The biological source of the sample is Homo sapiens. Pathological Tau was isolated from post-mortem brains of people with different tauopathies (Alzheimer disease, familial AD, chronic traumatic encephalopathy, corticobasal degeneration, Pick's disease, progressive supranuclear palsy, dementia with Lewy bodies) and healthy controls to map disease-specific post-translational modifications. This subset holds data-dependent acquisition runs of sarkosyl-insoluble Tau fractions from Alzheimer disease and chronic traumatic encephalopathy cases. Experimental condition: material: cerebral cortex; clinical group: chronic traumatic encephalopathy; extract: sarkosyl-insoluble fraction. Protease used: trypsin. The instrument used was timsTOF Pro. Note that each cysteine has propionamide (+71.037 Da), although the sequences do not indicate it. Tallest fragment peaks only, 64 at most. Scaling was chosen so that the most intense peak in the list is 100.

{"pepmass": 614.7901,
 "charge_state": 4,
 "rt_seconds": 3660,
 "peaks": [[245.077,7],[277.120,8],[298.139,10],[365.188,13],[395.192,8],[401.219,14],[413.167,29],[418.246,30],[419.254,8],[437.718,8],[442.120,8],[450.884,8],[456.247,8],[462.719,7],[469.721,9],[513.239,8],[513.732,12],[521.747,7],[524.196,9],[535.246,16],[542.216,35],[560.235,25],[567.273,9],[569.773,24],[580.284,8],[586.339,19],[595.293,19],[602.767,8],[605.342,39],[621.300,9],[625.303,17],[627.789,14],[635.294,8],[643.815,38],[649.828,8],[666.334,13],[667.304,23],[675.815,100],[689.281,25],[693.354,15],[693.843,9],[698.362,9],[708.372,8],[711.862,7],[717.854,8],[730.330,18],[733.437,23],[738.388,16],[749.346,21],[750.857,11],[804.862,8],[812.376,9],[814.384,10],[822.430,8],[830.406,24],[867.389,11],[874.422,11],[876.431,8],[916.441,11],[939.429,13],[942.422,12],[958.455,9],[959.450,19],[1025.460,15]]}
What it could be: {"LR[Deamidated]FPAEDEFPDLSAHNNHM[Oxidation]AK": 0.35}
Measured neutral mass: 2455.131 Da
Marked peaks: ED internal = 245.08, EF internal = 277.12, PAE internal = 298.14, y3 = 365.19, b3-NH3 = 401.22, PAED internal = 413.17, b3 = 418.25, y8-CH4SO^2+ = 437.72, y12^3+ = 450.88, y8^2+ = 469.72, y9^2+ = 513.24, y10^2+ = 569.77, b5 = 586.34, PDLSAH internal = 621.30, y12-CH4SO^2+ = 643.82, y6-CH4SO = 666.33, y12-NH3^2+ = 667.30, y12^2+ = 675.82, PAEDEF internal = 689.28, b6-NH3 = 698.36, y6 = 730.33, y13^2+ = 749.35, b13-H2O^2+ = 750.86, y14-H2O^2+ = 804.86, b7 = 830.41, y7 = 867.39, b8-NH3 = 942.42, b8 = 959.45, y9 = 1025.46